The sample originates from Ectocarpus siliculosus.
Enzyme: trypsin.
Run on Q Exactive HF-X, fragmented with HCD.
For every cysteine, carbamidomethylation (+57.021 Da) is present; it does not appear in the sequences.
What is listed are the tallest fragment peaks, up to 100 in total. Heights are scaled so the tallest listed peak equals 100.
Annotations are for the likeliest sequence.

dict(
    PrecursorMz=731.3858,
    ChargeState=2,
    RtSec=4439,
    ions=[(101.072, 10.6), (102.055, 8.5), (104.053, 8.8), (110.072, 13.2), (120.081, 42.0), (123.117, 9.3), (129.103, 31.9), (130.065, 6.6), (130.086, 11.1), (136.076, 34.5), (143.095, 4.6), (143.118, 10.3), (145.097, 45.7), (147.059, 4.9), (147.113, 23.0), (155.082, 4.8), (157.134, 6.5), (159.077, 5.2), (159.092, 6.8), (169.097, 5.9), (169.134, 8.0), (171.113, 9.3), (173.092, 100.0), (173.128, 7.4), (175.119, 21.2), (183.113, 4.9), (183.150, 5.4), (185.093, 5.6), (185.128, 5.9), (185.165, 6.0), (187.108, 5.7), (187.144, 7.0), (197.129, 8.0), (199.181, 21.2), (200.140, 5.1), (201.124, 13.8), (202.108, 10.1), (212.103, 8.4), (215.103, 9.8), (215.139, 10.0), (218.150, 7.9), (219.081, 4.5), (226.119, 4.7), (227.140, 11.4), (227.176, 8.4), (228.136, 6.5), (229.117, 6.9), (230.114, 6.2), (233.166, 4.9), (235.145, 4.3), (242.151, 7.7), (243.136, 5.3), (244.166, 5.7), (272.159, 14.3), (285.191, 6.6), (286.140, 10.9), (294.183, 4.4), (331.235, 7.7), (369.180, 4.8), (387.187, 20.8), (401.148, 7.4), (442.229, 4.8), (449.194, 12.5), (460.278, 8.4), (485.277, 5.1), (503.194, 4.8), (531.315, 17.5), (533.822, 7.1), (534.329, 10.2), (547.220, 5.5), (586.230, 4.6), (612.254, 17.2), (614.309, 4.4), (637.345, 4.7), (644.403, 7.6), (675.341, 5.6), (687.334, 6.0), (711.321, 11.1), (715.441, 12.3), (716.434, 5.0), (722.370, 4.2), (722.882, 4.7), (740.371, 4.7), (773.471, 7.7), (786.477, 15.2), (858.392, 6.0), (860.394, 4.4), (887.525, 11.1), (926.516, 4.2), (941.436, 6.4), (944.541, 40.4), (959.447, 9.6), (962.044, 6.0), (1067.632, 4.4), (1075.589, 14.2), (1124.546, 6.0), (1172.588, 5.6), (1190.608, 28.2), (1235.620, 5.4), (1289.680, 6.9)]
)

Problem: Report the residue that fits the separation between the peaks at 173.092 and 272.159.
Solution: For a gap of 99.067, the match is valine (V), with residue mass 99.068.

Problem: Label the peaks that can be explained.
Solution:
147.11	y1 +K
218.15	y2 +A
331.24	y3 +L
460.28	y4 +E
531.32	y5 +A
644.40	y6 +I
715.44	y7 +A
786.48	y8 +A
887.53	y9 +T
944.54	y10 +G
1075.59	y11 +M
1190.61	y12 +D
1289.68	y13 +V
173.09	b2 +TA
272.16	b3 +V
387.19	b4 +D
129.10	y1-H2O
130.09	y1-NH3
200.14	y2-H2O
201.12	y2-NH3
1172.59	y12-H2O
155.08	b2-H2O
369.18	b4-H2O
145.10	a2
244.17	a3
722.37	precursor-H2O^2
722.88	precursor-NH3^2
143.12	int(AV-CO)
157.13	int(AI-CO)
159.08	int(GT)
171.11	int(AV)
185.13	int(AI)
187.11	int(VD-CO)
212.10	int(GTA-H2O)
215.10	int(VD)
215.14	int(EL-CO)
230.11	int(GTA)
243.14	int(EL)
286.14	int(AVD)
102.06	Imm-E
104.05	Imm-M

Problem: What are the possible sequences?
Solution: TAVDMGTAAIAELAK, 99%

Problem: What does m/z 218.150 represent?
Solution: Ion: y2. m/z: 218.150. Corresponds to the last 2 residues (AK), charge 1+.